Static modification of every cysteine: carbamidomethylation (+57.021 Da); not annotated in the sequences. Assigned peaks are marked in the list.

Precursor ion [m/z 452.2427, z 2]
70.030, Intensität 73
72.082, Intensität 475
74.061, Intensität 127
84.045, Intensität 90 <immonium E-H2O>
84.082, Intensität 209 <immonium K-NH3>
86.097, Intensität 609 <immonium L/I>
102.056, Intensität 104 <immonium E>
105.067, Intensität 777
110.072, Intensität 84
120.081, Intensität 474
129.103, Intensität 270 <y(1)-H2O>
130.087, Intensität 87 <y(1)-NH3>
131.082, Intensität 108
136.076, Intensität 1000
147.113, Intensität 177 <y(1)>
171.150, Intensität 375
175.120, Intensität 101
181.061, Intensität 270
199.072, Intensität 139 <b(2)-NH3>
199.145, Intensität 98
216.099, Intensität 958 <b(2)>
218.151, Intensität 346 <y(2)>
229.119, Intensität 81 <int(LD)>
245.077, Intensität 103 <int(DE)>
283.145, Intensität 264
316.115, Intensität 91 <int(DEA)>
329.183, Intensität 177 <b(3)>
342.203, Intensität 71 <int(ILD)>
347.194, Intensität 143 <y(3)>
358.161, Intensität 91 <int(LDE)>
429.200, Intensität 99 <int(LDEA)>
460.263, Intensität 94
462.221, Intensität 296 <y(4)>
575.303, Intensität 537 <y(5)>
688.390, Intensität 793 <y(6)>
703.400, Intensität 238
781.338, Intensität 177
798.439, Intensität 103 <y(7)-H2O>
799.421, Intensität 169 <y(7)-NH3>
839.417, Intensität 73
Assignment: SQILDEAK (99%)
Modifications: none
Chemical formula: C38H66N10O15
Theoretical neutral mass: 902.4709 Da
Species: Enterobacter cloacae
Order taken from the database: S1-Q2

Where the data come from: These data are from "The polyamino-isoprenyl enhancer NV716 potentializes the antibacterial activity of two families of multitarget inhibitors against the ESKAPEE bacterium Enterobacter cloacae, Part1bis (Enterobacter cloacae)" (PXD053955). The sample comes from Enterobacter cloacae. Proteins were proteolysed with trypsin. Instrument | Q Exactive Plus. Charge deconvolution was applied to those fragments whose charge was readable.